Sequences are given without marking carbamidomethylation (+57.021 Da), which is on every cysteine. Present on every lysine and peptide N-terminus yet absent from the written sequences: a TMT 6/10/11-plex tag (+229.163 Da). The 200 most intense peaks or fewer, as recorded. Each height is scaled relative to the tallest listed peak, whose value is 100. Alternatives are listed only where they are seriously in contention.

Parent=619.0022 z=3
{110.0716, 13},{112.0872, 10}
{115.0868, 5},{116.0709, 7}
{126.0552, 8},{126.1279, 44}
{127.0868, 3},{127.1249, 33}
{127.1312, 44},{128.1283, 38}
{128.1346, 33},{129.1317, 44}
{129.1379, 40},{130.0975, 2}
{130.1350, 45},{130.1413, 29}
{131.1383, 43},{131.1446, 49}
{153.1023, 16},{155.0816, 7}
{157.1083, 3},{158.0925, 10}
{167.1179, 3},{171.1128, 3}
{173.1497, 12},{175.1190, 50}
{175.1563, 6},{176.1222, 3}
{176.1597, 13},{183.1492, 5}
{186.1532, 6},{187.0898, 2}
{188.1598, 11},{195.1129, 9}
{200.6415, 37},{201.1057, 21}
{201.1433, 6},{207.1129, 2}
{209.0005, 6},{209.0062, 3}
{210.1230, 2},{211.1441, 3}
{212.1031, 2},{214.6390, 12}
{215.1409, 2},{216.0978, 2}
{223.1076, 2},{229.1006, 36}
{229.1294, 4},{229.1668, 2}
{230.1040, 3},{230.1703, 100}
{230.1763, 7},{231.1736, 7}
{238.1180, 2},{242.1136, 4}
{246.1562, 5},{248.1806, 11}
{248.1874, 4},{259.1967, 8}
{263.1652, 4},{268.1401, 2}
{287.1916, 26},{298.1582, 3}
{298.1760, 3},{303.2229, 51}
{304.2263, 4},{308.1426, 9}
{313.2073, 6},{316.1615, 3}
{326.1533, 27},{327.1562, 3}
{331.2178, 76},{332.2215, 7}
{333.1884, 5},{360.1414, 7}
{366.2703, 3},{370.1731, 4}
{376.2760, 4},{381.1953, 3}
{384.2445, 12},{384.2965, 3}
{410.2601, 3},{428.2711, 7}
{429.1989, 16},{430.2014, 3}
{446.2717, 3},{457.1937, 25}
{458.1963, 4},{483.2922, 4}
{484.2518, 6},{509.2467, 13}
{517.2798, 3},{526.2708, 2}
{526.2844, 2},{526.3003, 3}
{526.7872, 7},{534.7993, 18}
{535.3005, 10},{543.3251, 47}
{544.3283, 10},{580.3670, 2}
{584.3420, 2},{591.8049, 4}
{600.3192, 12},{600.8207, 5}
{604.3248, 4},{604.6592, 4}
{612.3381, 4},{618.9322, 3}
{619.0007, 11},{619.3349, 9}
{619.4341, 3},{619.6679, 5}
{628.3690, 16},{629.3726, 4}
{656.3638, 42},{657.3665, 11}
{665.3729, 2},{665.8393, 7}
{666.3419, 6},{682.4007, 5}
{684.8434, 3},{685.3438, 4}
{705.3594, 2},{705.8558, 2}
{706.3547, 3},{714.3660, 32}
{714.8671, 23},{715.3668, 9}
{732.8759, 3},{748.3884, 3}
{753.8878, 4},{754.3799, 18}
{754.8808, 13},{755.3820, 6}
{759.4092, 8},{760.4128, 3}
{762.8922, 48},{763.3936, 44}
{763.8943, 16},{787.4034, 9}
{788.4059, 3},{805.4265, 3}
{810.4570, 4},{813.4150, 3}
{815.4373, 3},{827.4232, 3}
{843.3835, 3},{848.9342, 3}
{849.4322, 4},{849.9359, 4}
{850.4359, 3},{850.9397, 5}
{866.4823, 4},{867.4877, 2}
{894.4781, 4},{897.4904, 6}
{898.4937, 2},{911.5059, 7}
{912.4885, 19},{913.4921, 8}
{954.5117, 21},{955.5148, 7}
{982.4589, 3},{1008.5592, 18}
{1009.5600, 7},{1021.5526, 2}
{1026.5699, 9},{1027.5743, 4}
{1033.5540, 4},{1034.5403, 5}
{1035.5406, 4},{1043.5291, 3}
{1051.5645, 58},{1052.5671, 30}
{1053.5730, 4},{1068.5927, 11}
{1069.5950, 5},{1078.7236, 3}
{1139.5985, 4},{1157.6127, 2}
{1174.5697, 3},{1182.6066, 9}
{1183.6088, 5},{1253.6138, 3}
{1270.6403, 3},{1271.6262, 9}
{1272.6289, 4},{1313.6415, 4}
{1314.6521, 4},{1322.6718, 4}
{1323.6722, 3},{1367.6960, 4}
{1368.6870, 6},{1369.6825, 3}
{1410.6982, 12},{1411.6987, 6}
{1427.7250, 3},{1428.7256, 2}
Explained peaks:
112.0872	imm. R-NH3
126.1279	reporter
127.0868	PG-CO internal
127.1249	reporter
127.1312	reporter
128.1283	reporter
128.1346	reporter
129.1317	reporter
129.1379	reporter
130.1350	reporter
130.1413	reporter
131.1383	reporter
131.1446	reporter
155.0816	PG internal
157.1083	y1-H2O
158.0925	y1-NH3
167.1179	PP-CO internal
175.1190	y1
176.1222	y1 iso1
183.1492	PL-CO internal
195.1129	PP internal
201.1057	PM-CO internal
211.1441	PL internal
216.0978	SQ internal
229.1006	PM internal
229.1294	y2-NH3
230.1040	PM internal iso1
230.1703	intact tag
231.1736	intact tag iso1
242.1136	PGS internal
246.1562	y2
298.1760	PLS internal
303.2229	a1
304.2263	a1 iso1
316.1615	y3-NH3
326.1533	PPM internal
327.1562	PPM internal iso1
331.2178	b1
332.2215	b1 iso1
333.1884	y3
360.1414	PMM internal
370.1731	PGSQ internal
410.2601	b2-H2O
428.2711	b2
446.2717	y4
457.1937	PPMM internal
458.1963	PPMM internal iso1
526.2708	PGSQR internal
526.2844	y10-NH3++
526.3003	y5-NH3
534.7993	y10++
535.3005	y10++ iso1
543.3251	y5
544.3283	y5 iso1
591.8049	y11-NH3++
600.3192	y11++
600.8207	y11++ iso1
619.0007	precursor+++
619.3349	precursor+++ iso1
619.6679	precursor+++ iso2
628.3690	a4
629.3726	a4 iso1
656.3638	b4
657.3665	b4 iso1
665.8393	y12++
666.3419	y12++ iso1
682.4007	y6-NH3
705.3594	b11++
705.8558	y13-NH3++
706.3547	y13-NH3++ iso1
714.3660	y13++
714.8671	y13++ iso1
715.3668	y13++ iso2
753.8878	y14-H2O++
754.3799	y14-NH3++
754.8808	y14-NH3++ iso1
755.3820	y14-NH3++ iso2
759.4092	a5
760.4128	a5 iso1
762.8922	y14++
763.3936	y14++ iso1
763.8943	y14++ iso2
787.4034	b5
788.4059	b5 iso1
805.4265	b13++
810.4570	y7-NH3
897.4904	y8-NH3
898.4937	y8-NH3 iso1
954.5117	y9-NH3
955.5148	y9-NH3 iso1
1051.5645	y10-NH3
1052.5671	y10-NH3 iso1
1053.5730	y10-NH3 iso2
1068.5927	y10
1069.5950	y10 iso1
1182.6066	y11-NH3
1183.6088	y11-NH3 iso1
1313.6415	y12-NH3
1314.6521	y12-NH3 iso1
1410.6982	y13-NH3
1411.6987	y13-NH3 iso1
1427.7250	y13
1428.7256	y13 iso1
Candidates, best first:
  TPPMMPGSQRPLSAR (prob. 99%)
Calculated monoisotopic mass: 1853.9807 Da
Mass error: +2.2 ppm
Backbone bonds with an ion: 10 of 14
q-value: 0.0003
From protein: Erbin (ERBIN, Q96RT1)
Residues: 1116-1130
Organism: Homo sapiens
Residues the ladder does not order: P6-R10

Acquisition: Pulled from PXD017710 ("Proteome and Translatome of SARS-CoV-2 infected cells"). Source species: Homo sapiens. Recorded for this sample: run type: fraction series; material: cells; fraction: 8. Enzymatic digestion was performed using trypsin. Spectra were acquired by HCD fragmentation; the instrument was Q Exactive HF.